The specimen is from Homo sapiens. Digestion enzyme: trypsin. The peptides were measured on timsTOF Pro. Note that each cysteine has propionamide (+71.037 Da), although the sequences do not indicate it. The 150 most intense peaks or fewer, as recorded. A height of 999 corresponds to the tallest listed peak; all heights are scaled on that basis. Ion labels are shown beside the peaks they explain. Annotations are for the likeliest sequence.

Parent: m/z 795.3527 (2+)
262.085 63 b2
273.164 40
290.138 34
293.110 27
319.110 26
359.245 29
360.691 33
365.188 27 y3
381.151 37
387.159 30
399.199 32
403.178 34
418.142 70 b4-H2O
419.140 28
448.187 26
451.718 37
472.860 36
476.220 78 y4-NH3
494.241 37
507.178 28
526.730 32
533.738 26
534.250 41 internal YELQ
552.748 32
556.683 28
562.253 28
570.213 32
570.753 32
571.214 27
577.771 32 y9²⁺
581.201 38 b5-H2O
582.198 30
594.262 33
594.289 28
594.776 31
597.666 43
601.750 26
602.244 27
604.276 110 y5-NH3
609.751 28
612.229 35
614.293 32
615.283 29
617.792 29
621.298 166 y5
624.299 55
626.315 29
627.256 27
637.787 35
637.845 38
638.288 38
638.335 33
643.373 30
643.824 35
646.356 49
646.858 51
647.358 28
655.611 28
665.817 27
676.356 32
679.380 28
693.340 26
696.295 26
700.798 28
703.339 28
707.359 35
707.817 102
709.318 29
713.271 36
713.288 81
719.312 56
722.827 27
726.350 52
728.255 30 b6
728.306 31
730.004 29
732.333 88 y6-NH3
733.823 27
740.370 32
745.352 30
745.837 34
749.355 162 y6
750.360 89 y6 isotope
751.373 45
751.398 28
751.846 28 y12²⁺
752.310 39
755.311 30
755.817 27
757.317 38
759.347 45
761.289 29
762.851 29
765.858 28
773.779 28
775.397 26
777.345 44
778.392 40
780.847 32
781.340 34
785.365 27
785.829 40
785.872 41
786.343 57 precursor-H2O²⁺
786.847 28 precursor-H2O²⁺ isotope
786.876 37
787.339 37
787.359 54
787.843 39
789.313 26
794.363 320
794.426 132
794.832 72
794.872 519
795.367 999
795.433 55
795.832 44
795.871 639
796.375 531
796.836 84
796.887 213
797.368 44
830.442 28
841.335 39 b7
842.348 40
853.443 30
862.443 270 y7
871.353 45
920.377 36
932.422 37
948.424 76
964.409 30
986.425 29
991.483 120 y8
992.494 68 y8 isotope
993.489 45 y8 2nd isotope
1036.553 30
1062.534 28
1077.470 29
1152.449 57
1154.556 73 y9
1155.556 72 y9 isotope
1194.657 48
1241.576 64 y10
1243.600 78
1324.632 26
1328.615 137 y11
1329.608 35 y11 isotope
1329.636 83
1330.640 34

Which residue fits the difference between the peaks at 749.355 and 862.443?
The step is 113.088; leucine or isoleucine (L/I) has residue mass 113.084 and matches it.

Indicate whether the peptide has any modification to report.
The answer is no.

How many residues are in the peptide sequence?
Number of residues: 13.

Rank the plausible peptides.
SCSSYELQQQSMK (0.99)

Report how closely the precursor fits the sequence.
The error is +3.0 ppm relative to the theoretical m/z of 795.3503.

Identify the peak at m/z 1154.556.
m/z 1154.556 is due to y9, that is, the last 9 residues (YELQQQSMK), charge 1+.

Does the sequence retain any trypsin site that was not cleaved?
No missed cleavages.

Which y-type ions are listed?
y3, y5, y6, y7, y8, y9, y10, y11 and y12.